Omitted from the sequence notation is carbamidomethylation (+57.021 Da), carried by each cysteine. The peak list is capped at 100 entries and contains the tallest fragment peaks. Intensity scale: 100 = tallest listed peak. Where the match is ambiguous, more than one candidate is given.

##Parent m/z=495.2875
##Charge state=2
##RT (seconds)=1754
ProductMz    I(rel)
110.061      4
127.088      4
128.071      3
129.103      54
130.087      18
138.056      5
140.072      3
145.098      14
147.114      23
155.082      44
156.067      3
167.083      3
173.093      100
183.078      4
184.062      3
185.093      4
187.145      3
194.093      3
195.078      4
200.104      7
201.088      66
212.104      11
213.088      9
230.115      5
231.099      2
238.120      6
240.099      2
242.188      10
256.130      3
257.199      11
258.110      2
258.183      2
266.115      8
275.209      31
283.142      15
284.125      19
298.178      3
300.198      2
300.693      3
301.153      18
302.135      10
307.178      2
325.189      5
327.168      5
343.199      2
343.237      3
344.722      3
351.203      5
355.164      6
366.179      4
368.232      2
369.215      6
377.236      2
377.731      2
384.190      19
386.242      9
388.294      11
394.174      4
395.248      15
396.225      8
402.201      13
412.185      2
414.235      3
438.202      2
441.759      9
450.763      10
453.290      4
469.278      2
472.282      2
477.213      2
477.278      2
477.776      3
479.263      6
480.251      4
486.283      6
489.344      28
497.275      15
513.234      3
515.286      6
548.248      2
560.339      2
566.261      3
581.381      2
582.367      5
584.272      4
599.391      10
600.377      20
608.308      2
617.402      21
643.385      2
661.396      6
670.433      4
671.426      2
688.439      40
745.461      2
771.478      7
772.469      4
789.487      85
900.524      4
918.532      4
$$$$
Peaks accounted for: 147.11 is y1 +K; 275.21 is y2 +K; 388.29 is y3 +I; 489.34 is y4 +T; 617.40 is y5 +Q; 688.44 is y6 +A; 344.72 is y6++; 789.49 is y7 +T; 395.25 is y7++; 918.53 is y8 +E; 201.09 is b2 +AE; 302.14 is b3 +T; 129.10 is y1-H2O; 130.09 is y1-NH3; 257.20 is y2-H2O; 258.18 is y2-NH3; 599.39 is y5-H2O; 600.38 is y5-NH3; 300.20 is y5-H2O++; 300.69 is y5-NH3++; 670.43 is y6-H2O; 771.48 is y7-H2O; 772.47 is y7-NH3; 386.24 is y7-H2O++; 900.52 is y8-H2O; 450.76 is y8-H2O++; 183.08 is b2-H2O; 284.13 is b3-H2O; 355.16 is b4-H2O; 584.27 is b6-H2O; 173.09 is a2; 486.28 is p-H2O++; 200.10 is internal AQ; 212.10 is internal QT-H2O; 213.09 is internal ET-H2O; 230.12 is internal QT; 231.10 is internal ET; 242.19 is internal IK; 283.14 is internal TAQ-H2O; 301.15 is internal TAQ; 325.19 is internal QTI-H2O; 343.20 is internal QTI; 343.24 is internal TIK; 402.20 is internal TAQT; 414.24 is internal AQTI
Likeliest peptide: AETAQTIKK
ID confidence: 99%
Precursor error: +5.2 ppm
Backbone bonds with an ion: 8 of 8
Species: Homo sapiens
Order taken from the database: none

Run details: The sample material stems from Homo sapiens. The fragmentation method was HCD.